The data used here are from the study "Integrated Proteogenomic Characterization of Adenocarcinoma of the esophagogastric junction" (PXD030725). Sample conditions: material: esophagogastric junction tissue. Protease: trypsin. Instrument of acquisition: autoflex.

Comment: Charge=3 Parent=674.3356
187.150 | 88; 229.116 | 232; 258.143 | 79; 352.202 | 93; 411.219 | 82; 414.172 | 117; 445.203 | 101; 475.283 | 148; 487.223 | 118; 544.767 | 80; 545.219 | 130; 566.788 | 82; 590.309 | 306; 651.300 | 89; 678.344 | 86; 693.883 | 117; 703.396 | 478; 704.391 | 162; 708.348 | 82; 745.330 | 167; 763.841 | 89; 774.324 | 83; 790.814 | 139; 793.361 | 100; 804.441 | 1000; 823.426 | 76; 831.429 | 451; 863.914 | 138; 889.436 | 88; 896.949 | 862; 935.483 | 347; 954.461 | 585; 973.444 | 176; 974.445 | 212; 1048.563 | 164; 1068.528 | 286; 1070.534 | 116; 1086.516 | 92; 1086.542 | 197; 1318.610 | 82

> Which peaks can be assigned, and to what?
804.441 [y7] | 896.949 [y15^2] | 954.461 [y16^2] | 703.396 [y6] | 831.429 [y14^2] | 935.483 [y8] | 590.309 [y5] | 229.116 [b2] | 974.445 [b8 M+1] | 973.444 [b8] | 1048.563 [y9] | 475.283 [y4] | 545.219 [internal-MFEH] | 487.223 [b8^2] | 414.172 [internal-FEH] | 352.202 [y6^2] | 1086.516 [b9] | 1318.610 [b11] | 258.143 [y2-17]

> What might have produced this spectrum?
LDMFEHISLMTLDSLQK
How sure: 0.99

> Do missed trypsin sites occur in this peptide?
No site was missed.

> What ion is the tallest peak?
The peak at m/z 804.441 comes from y7, that is, the last 7 residues (TLDSLQK), charge 1+.

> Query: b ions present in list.
b2, b8, b9 and b11.

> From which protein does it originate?
Cytochrome P450 4F2 (CYP4F2, P78329), residues 189 to 205; number of other genes with the same peptide: 4.